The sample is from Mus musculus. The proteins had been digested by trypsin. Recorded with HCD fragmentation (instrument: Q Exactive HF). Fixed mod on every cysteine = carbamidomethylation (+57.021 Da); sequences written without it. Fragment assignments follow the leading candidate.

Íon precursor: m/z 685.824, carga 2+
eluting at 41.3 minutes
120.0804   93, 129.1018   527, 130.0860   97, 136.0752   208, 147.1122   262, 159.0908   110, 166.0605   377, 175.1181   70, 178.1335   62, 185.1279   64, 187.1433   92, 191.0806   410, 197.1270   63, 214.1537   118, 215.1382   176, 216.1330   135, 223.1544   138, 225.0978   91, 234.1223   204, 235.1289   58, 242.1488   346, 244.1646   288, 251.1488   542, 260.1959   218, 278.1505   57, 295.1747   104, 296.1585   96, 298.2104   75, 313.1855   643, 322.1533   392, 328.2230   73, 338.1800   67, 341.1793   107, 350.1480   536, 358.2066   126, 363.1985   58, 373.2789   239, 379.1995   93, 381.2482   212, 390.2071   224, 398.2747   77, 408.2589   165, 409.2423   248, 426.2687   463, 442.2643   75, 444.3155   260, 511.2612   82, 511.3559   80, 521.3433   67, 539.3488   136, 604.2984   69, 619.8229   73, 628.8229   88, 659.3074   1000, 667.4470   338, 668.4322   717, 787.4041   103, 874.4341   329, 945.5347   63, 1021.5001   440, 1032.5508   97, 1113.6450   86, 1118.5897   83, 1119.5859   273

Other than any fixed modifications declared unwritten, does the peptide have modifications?
Modifications to report: none.

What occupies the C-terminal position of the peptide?
R = arginine.

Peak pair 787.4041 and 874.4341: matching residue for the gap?
Taking the difference yields 87.0300, in agreement with serine (S), residue mass 87.0320.

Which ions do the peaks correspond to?
175.1181 y1 +R, 390.2071 y3 +QS, 659.3074 y6 +PGD, 787.4041 y7 +K, 874.4341 y8 +S, 1021.5001 y9 +F, 604.2984 y10^2 +W, 350.1480 b2 +YW, 322.1533 a2, 295.1747 int. SKP-H2O, 313.1855 int. SKP, 363.1985 int. FSK, 120.0804 imm(F), 136.0752 imm(Y), 159.0908 imm(W)

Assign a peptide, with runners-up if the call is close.
YWFSKPGDQSR - 0.99

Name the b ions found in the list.
b2.

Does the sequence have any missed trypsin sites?
It has none.

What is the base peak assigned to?
The signal at m/z 659.3074 corresponds to y6, namely the last 6 residues (PGDQSR), charge 1+.

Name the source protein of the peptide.
Lipase maturation factor 2 (Lmf2, Q8C3X8), residues 563 to 573.